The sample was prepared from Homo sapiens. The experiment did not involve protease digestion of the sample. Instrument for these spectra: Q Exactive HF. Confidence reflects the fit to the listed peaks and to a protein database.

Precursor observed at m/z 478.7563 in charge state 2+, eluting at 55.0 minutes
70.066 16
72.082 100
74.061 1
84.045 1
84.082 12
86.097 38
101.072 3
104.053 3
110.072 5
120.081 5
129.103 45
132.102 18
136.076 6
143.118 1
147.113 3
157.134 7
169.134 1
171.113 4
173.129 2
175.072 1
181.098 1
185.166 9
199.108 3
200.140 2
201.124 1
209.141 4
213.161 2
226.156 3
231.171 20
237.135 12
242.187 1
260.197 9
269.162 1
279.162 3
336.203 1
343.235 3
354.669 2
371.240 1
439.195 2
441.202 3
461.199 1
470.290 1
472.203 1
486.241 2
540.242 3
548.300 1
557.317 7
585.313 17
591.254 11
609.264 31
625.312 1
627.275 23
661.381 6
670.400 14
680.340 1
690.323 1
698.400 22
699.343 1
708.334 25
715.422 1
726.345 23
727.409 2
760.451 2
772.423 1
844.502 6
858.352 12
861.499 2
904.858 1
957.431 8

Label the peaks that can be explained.
132.10 y1 +L | 231.17 y2 +V | 237.14 b2 +HV | 439.20 b4 +SD | 540.24 b5 +T | 627.28 b6 +S | 726.35 b7 +V | 213.16 y2-H2O | 609.26 b6-H2O | 708.33 b7-H2O | 354.67 b7-H2O++ | 209.14 a2 | 72.08 immonium V | 74.06 immonium T | 86.10 immonium L/I | 110.07 immonium H

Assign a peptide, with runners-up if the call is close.
HVSDTSVVL
Match confidence: 0.99